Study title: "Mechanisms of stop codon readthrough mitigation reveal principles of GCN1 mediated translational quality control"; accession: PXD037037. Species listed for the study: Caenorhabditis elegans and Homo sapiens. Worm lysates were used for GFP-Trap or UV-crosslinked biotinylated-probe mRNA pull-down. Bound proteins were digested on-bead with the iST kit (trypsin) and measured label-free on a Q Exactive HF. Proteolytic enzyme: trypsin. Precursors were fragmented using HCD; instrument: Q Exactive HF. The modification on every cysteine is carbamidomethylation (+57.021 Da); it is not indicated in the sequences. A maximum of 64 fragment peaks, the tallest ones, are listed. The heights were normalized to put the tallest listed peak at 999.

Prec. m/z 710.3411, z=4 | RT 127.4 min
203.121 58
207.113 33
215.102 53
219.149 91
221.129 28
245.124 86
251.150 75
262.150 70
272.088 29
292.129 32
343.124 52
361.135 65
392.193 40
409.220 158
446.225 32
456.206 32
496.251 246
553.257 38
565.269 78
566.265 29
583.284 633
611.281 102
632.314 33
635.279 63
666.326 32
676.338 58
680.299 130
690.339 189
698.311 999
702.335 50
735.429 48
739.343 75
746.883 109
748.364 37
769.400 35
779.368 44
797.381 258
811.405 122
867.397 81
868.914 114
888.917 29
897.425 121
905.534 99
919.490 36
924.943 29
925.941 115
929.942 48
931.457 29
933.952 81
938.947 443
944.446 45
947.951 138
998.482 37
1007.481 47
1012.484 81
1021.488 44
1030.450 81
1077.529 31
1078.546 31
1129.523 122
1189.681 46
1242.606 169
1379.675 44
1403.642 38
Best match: SGDTIHQQYVLHLEDGTFVDSSFSR
Confidence: 0.99
Not ruled out: none close
Molecular formula: C124H184N34O43 | Precursor error: +3.4 ppm | From protein: peptidylprolyl isomerase (fkb-5, Q95Q60) | Location: 206-230 | Species: Caenorhabditis elegans | Observed mass: 2837.335 Da | Stretches of unproven order: S1-T4, I5-H6, S24-R25
Fragment annotation: y2 262.150, y3 409.220, y4 496.251, y5 583.284, y6 698.311, y7 797.381, y8 944.446, b4 361.135, b6 611.281, b7 739.343, b8 867.397, b9 1030.450, b10 1129.523, b10++ 565.269, b11 1242.606, b12 1379.675, b12++ 690.339, b13++ 746.883, b14++ 811.405, b15++ 868.914, b16++ 897.425, b17++ 947.951, b18++ 1021.488, y2-NH3 245.124, y3-NH3 392.193, y5-NH3 566.265, y6-H2O 680.299, y7-H2O 779.368, b4-H2O 343.124, b5-H2O 456.206, b16-NH3++ 888.917, b17-H2O++ 938.947, b18-H2O++ 1012.484, int(VD) 215.102, int(IH) 251.150, int(QY) 292.129